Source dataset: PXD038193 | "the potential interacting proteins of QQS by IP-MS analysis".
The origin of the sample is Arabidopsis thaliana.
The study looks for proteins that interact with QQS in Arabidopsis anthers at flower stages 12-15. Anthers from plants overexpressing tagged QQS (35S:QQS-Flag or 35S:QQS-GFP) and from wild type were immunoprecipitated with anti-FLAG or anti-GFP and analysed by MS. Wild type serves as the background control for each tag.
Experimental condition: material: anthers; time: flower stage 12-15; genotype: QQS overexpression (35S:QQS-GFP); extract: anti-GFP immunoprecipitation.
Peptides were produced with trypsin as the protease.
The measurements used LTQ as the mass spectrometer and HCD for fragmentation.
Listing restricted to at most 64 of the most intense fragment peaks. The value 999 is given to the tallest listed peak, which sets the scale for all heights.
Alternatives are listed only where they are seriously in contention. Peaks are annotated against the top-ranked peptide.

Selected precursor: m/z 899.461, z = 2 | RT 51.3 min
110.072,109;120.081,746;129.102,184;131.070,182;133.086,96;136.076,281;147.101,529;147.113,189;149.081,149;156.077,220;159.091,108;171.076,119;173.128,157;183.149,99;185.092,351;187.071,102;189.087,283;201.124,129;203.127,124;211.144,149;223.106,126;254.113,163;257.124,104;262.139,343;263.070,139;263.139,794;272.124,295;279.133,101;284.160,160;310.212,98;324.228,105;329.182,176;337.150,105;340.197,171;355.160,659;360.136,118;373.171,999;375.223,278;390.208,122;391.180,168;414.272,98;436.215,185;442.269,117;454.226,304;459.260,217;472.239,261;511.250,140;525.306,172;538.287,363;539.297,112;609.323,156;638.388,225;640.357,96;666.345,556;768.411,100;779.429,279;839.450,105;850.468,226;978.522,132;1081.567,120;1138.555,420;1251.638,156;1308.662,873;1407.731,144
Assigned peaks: 147.113 = y1 +K | 262.139 = y2 +D | 375.223 = y3 +L | 538.287 = y4 +Y | 609.323 = y5 +A | 666.345 = y6 +G | 779.429 = y7 +L | 850.468 = y8 +A | 978.522 = y9 +Q | 1138.555 = y10 +C[Carbamidomethyl] | 1251.638 = y11 +L | 1308.662 = y12 +G | 1407.731 = y13 +V | 189.087 = b2 +ST | 391.180 = b4 +TT | 129.102 = y1-H2O | 171.076 = b2-H2O | 272.124 = b3-H2O | 373.171 = b4-H2O | 472.239 = b5-H2O | 173.128 = int(TV-CO) | 201.124 = int(TV) | 360.136 = int(C[Carbamidomethyl]QA) | 136.076 = Y immonium
Shortlist:
1. STTTVGLC[Carbamidomethyl]QALGAYLDK - confident
Chemical formula: C77H128N20O27S | Calculated monoisotopic mass: 1796.8979 Da | Share of listed intensity explained: 47% | Bond coverage: 14 of 16 | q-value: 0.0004 | Residues the ladder does not order: S1-T2